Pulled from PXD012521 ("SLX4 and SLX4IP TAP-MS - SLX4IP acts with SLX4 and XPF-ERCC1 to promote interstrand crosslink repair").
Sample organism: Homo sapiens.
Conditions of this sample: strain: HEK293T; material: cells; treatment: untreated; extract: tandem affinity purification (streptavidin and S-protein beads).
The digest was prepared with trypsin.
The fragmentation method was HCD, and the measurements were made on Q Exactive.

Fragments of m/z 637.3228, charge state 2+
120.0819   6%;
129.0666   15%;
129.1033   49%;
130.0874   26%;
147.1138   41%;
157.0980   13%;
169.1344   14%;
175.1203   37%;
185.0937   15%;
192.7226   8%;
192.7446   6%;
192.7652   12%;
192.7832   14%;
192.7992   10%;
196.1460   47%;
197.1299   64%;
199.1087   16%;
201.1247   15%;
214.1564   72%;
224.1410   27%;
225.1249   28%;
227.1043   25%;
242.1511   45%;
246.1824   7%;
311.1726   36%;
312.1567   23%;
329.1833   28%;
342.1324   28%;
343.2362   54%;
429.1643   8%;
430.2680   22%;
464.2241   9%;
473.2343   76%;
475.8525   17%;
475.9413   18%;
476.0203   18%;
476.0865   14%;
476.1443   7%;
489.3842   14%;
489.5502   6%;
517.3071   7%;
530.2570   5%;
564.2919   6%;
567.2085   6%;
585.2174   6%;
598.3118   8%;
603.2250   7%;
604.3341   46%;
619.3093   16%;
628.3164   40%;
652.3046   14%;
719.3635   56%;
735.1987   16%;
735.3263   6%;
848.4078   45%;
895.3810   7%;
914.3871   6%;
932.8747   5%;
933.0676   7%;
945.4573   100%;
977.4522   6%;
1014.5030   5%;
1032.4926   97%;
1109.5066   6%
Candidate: QLSPEDSSSPVK
How sure: confident
Matched intensity: 77%
Bonds covered: 10 of 11
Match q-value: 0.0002
Observed mass: 1272.631 Da
Stretches of unproven order: Q1-L2
Labelled peaks:
120.0819   6% [none];
129.0666   15% [none];
129.1033   49% [y(1)-H2O];
130.0874   26% [y(1)-NH3];
147.1138   41% [y(1)];
157.0980   13% [internal SP-CO];
169.1344   14% [internal PV-CO];
175.1203   37% [none];
185.0937   15% [internal SP];
192.7226   8% [none];
192.7446   6% [none];
192.7652   12% [none];
192.7832   14% [none];
192.7992   10% [none];
196.1460   47% [none];
197.1299   64% [internal PV];
199.1087   16% [internal PE-CO];
201.1247   15% [internal LS];
214.1564   72% [a(2)];
224.1410   27% [b(2)-H2O];
225.1249   28% [b(2)-NH3];
227.1043   25% [internal PE];
242.1511   45% [b(2)];
246.1824   7% [y(2)];
311.1726   36% [b(3)-H2O];
312.1567   23% [b(3)-NH3];
329.1833   28% [b(3)];
342.1324   28% [internal PED];
343.2362   54% [y(3)];
429.1643   8% [internal SPED];
430.2680   22% [y(4)];
464.2241   9% [y(9)-H2O^2];
473.2343   76% [y(9)^2];
475.8525   17% [none];
475.9413   18% [none];
476.0203   18% [none];
476.0865   14% [none];
476.1443   7% [none];
489.3842   14% [none];
489.5502   6% [none];
517.3071   7% [y(5)];
530.2570   5% [none];
564.2919   6% [y(11)-H2O^2];
567.2085   6% [none];
585.2174   6% [none];
598.3118   8% [none];
603.2250   7% [none];
604.3341   46% [y(6)];
619.3093   16% [none];
628.3164   40% [precursor-H2O^2];
652.3046   14% [b(6)-H2O];
719.3635   56% [y(7)];
735.1987   16% [none];
735.3263   6% [none];
848.4078   45% [y(8)];
895.3810   7% [none];
914.3871   6% [b(9)-NH3];
932.8747   5% [none];
933.0676   7% [none];
945.4573   100% [y(9)];
977.4522   6% [none];
1014.5030   5% [none];
1032.4926   97% [y(10)];
1109.5066   6% [b(11)-H2O]